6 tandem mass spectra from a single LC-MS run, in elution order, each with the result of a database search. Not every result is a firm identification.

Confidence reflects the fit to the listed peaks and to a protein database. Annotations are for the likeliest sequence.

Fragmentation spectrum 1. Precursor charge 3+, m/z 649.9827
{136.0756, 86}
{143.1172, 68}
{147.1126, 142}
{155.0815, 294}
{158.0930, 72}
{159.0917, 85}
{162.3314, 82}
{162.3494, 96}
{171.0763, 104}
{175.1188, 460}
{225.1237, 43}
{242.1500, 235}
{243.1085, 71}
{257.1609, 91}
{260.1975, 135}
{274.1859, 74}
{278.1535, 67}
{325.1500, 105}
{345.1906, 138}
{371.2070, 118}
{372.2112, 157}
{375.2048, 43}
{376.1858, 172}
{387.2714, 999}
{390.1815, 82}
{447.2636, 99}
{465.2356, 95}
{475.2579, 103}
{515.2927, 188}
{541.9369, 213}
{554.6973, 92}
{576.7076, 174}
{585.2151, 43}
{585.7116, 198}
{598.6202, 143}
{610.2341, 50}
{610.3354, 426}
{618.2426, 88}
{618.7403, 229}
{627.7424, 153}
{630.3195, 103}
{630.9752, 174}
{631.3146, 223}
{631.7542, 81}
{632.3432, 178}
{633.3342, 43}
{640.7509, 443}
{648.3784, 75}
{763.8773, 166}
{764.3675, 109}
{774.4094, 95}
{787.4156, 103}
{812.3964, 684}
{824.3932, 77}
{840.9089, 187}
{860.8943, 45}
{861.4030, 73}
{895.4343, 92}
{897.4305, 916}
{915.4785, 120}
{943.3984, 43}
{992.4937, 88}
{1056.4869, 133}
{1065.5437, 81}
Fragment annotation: {"imm(Y)": 136.0756, "b2": 155.0815, "y1-NH3": 158.0930, "y1": 175.1188, "internal GLA": 242.1500, "b4": 325.1500, "y3": 345.1906, "y5": 515.2927, "y18+++": 598.6202, "y6": 630.3195, "y19+++": 630.9752, "y19+++ isotope": 631.3146, "y15++": 763.8773, "y16++": 812.3964, "y8": 824.3932, "y17++": 840.9089, "y9": 895.4343, "y18++": 897.4305, "y11": 1065.5437}
Rank 1: GPP[Oxidation]GPP[Oxidation]GYQGLAGHDGLP[Oxidation]GR (leaning)

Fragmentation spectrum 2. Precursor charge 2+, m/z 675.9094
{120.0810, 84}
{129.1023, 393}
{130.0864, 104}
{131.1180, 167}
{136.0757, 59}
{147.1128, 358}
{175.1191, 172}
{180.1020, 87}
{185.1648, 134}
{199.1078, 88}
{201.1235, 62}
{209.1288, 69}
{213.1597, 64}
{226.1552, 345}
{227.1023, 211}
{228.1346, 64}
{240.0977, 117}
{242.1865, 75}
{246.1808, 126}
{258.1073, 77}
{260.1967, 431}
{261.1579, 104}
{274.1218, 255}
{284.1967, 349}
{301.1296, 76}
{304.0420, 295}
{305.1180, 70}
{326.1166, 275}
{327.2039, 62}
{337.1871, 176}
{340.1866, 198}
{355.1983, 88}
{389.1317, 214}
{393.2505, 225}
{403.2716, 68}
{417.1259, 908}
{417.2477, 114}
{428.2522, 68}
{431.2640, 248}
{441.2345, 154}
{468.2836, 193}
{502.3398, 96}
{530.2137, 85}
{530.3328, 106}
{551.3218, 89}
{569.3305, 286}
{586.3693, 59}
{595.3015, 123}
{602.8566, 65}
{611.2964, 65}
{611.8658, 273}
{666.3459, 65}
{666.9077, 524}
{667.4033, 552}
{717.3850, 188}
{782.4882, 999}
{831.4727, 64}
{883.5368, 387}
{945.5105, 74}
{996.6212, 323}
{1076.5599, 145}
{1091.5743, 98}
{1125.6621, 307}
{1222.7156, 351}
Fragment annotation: {"y1": 175.1191, "internal IV-CO": 185.1648, "internal TP": 199.1078, "b2-NH3": 209.1288, "internal IV": 213.1597, "b2": 226.1552, "internal PE": 227.1023, "internal VAG": 228.1346, "internal VAI": 284.1967, "a3": 327.2039, "b3-H2O": 337.1871, "internal PEL": 340.1866, "b3": 355.1983, "internal PELT": 441.2345, "b4": 468.2836, "b5-H2O": 551.3218, "b5": 569.3305, "y6": 586.3693, "y12-H2O++": 602.8566, "y12++": 611.8658, "parent-H2O++": 666.9077, "parent-H2O++ isotope": 667.4033, "y8": 782.4882, "y9": 883.5368, "y10": 996.6212, "y11": 1125.6621, "y12": 1222.7156}
Rank 1: KPELTPVAIVAGR (leaning)

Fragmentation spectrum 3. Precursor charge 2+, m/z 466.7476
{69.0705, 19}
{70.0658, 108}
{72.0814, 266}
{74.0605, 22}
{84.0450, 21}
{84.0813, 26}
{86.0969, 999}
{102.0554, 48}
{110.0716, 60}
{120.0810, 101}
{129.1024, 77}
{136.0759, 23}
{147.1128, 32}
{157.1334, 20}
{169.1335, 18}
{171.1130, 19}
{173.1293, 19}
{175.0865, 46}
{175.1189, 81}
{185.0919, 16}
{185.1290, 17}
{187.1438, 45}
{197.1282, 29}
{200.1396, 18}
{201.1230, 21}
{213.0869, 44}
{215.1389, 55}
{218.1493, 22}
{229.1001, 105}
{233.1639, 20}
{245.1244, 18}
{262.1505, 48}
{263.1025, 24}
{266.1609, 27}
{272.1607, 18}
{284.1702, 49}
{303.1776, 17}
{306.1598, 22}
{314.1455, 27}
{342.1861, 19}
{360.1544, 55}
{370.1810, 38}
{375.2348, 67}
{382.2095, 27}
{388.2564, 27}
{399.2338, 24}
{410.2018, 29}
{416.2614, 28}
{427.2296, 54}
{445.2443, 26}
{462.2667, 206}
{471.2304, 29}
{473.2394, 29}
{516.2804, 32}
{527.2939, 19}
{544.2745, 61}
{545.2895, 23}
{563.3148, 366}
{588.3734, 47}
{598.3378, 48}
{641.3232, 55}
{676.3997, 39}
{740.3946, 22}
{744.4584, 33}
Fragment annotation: {"imm(T)": 74.0605, "imm(L/I)": 86.0969, "internal SL-CO": 173.1293, "y1": 175.1189, "internal IT-CO": 187.1438, "internal IT-H2O": 197.1282, "internal SL": 201.1230, "internal IT": 215.1389, "a2": 229.1001, "y2-NH3": 245.1244, "y2": 262.1505, "a3": 342.1861, "b3": 370.1810, "y3": 375.2348, "y4-NH3": 445.2443, "y4": 462.2667, "b4": 471.2304, "y5": 563.3148, "y6": 676.3997}
Rank 1: C[Pyro-carbamidomethyl]IITSLSR (leaning)

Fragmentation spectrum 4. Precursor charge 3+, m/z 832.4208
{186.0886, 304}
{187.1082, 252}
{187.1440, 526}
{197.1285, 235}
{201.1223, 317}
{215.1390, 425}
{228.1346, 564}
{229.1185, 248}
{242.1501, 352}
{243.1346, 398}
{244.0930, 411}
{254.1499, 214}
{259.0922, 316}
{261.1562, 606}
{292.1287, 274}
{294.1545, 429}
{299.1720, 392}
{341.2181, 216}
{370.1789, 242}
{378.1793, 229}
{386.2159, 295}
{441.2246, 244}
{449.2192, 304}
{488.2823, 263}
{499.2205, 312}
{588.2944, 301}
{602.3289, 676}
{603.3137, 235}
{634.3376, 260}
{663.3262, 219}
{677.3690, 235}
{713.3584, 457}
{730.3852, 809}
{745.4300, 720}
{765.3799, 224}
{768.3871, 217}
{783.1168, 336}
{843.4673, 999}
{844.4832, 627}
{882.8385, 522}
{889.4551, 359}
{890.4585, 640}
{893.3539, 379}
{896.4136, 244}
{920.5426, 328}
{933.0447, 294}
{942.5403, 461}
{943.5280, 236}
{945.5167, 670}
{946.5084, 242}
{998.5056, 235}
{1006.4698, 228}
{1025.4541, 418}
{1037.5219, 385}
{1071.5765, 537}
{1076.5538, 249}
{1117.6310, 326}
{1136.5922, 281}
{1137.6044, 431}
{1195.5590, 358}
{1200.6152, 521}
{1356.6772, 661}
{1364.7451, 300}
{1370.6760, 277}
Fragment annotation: {"y2": 261.1562, "b2": 292.1287, "internal VLQ": 341.2181, "a3": 378.1793, "y4": 488.2823, "y5": 602.3289, "y6-NH3": 713.3584, "y6": 730.3852, "y7": 843.4673, "b7": 896.4136, "y8": 942.5403, "b8": 1025.4541, "y9": 1071.5765, "b10": 1195.5590, "y10": 1200.6152}
Rank 1: YQNETFLELGVEEVLQNNLNK with an M+1 precursor (confident)
Share of listed intensity explained: 29% | From protein: Armadillo repeat-containing protein 6 (PSYICH_LOCUS8215, A0A9P0CWU3)

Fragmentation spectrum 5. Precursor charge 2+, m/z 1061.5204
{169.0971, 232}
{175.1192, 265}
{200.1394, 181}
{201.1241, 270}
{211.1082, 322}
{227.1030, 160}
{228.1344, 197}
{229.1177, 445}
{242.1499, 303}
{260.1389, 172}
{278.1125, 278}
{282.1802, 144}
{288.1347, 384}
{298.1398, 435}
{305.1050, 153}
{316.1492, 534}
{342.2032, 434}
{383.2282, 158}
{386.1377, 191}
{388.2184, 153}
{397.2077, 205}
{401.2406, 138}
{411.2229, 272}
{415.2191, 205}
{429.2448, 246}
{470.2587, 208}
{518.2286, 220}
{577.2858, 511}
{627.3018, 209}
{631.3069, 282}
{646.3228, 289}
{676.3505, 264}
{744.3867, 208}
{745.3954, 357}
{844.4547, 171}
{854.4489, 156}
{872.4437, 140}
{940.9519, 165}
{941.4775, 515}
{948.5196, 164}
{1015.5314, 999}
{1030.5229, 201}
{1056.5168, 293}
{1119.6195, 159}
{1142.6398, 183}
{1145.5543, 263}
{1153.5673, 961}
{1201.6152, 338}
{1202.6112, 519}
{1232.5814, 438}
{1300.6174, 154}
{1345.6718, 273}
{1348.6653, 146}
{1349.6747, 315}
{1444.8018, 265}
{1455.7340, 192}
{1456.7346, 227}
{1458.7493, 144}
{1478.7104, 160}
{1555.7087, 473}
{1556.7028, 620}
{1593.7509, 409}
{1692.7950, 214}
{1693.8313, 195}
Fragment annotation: {"a2": 201.1241, "b2-H2O": 211.1082, "b2": 229.1177, "b3-H2O": 298.1398, "b3": 316.1492, "b4-H2O": 411.2229, "internal DSIV": 415.2191, "internal PEISEA": 627.3018, "y6": 676.3505, "y9": 1015.5314, "y10": 1201.6152, "y10 isotope": 1202.6112, "y11": 1348.6653, "y11 isotope": 1349.6747}
Rank 1: LDSIVDEFWPEISEAIEK with an M+2 precursor (fairly confident)
Share of listed intensity explained: 29% | From protein: 26S proteasome non-ATPase regulatory subunit 1 (PSYICH_LOCUS12569, A0A9P0D726)

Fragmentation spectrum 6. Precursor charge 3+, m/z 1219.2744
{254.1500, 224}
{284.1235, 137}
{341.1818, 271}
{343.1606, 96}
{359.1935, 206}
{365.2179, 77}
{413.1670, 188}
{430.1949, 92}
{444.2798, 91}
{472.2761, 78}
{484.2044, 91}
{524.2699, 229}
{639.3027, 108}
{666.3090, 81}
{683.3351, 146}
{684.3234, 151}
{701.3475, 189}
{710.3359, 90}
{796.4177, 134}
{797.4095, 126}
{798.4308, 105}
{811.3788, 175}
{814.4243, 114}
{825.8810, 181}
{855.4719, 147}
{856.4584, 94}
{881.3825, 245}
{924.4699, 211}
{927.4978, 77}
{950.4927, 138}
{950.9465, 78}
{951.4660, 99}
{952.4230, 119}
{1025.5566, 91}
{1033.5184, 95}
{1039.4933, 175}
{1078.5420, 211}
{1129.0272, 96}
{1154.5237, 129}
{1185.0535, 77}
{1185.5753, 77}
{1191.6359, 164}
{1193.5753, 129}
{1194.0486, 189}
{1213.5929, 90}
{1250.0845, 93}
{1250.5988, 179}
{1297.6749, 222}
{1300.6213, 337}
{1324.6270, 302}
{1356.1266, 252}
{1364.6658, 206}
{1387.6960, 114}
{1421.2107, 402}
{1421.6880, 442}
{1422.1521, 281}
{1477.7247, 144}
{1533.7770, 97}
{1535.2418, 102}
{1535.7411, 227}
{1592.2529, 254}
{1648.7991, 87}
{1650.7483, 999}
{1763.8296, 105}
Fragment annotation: {"b3-H2O": 254.1500, "b4-H2O": 341.1818, "internal LND": 343.1606, "b4": 359.1935, "internal SLND": 430.1949, "a5": 444.2798, "b5": 472.2761, "y4": 524.2699, "y5": 639.3027, "b7-H2O": 683.3351, "b7-NH3": 684.3234, "b7": 701.3475, "y6": 710.3359, "b8-H2O": 796.4177, "b8-NH3": 797.4095, "y7": 811.3788, "b8": 814.4243, "y15++": 825.8810, "y8": 924.4699, "b9": 927.4978, "y17++": 950.9465, "y9": 1039.4933, "y20++": 1129.0272, "y10": 1154.5237, "y21-NH3++": 1185.0535, "y21++": 1193.5753, "y22++": 1250.0845, "y11-NH3": 1250.5988, "y23++": 1300.6213, "y12": 1324.6270, "y24-NH3++": 1356.1266, "y24++": 1364.6658, "y25++": 1421.2107, "y26++": 1477.7247, "y27++": 1535.2418, "y27++ isotope": 1535.7411, "y28++": 1592.2529, "y29++": 1648.7991, "y15": 1650.7483, "y16": 1763.8296}
Rank 1: ISASLNDLLQTLENIEHIPNDGLDDITADTFEK with an M+1 precursor (confident)
Share of listed intensity explained: 67% | From protein: Myosin light chain kinase, smooth muscle (PSYICH_LOCUS3362, A0A9P0G9M1)

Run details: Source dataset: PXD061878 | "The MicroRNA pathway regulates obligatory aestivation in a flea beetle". This sample is of Psylliodes chrysocephalus origin. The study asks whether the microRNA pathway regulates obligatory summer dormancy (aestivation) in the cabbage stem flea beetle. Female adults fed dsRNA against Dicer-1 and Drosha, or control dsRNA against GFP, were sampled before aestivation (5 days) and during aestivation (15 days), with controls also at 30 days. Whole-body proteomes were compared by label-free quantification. Experimental condition: material: whole body, adult females (pool of 4). Peptides were generated by digestion with trypsin. The measurements used Q Exactive as the mass spectrometer and HCD for fragmentation.